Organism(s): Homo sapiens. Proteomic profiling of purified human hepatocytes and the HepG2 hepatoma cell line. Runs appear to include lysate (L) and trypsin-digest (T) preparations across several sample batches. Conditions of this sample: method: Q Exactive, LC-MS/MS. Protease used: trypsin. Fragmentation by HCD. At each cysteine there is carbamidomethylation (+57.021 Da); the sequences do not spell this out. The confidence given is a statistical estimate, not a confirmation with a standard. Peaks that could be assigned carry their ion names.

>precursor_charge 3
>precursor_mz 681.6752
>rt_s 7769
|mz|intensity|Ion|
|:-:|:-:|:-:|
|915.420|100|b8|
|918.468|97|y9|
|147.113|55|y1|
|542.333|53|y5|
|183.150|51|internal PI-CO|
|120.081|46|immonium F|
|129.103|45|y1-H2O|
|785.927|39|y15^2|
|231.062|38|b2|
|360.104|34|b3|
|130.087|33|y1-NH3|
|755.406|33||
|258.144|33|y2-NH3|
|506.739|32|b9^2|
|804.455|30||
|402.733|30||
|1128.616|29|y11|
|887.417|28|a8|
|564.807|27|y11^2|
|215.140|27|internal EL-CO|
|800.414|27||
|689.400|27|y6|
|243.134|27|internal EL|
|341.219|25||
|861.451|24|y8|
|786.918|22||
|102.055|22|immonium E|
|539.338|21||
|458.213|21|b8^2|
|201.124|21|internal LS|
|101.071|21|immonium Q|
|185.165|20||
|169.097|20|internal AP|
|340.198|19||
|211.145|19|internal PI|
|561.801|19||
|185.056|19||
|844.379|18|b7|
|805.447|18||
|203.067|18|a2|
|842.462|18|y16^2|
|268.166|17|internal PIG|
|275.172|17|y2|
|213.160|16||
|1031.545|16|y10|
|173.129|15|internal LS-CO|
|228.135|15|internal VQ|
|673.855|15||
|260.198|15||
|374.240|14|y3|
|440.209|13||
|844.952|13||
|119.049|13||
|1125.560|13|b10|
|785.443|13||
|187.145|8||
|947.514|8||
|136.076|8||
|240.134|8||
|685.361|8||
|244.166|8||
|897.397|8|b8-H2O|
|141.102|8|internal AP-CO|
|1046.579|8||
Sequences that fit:
1. DDELSRQAPIGGDFPAVQK (confidence 99%)
PTMs: none
Formula: C88H139N25O31
Mass error: -1.5 ppm
Share of listed intensity explained: 72%
Bond coverage: 13 of 18
Organism: Homo sapiens
Observed mass: 2042.004 Da
Order not shown by the fragments: S5-Q7, G12-D13, P15-A16